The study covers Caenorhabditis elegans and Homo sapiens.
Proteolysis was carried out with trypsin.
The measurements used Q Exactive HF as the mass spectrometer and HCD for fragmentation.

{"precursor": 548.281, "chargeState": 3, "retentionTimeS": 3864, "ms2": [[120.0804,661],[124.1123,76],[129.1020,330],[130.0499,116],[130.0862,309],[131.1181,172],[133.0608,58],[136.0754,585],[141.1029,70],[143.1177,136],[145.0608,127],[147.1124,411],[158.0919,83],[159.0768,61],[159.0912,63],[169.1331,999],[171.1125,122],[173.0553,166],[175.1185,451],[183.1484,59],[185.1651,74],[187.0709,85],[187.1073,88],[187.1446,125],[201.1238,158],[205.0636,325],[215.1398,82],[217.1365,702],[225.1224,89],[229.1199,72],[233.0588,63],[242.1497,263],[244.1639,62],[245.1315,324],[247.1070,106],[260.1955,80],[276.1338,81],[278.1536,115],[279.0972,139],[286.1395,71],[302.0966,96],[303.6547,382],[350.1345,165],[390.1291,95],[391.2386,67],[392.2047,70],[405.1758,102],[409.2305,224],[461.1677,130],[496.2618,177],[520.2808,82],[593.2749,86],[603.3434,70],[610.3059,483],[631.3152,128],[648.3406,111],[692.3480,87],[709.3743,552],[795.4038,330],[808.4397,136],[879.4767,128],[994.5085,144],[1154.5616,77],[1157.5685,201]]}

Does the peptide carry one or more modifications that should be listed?
Modifications to report: none.

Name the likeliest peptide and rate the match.
LMLQYDAVVNSPHR 99%

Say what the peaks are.
y1 at 175.1185 | y3 at 409.2305 | y4 at 496.2618 | y5 at 610.3059 | y6 at 709.3743 | y7 at 808.4397 | y8 at 879.4767 | y9 at 994.5085 | y10 at 1157.5685 | b2 at 245.1315 | y1-NH3 at 158.0919 | y3-NH3 at 392.2047 | y5-NH3 at 593.2749 | y6-NH3 at 692.3480 | a2 at 217.1365 | int(DAV) at 286.1395 | int(YDA) at 350.1345 | immonium Y at 136.0754
Likely interfering peptide: DGEFQELMK (2+), giving y1 at 147.1124 | b2 at 173.0553 | y2 at 278.1536 | b3 at 302.0966 | y3 at 391.2386 | y4 at 520.2808 | y5 at 648.3406 | y6 at 795.4038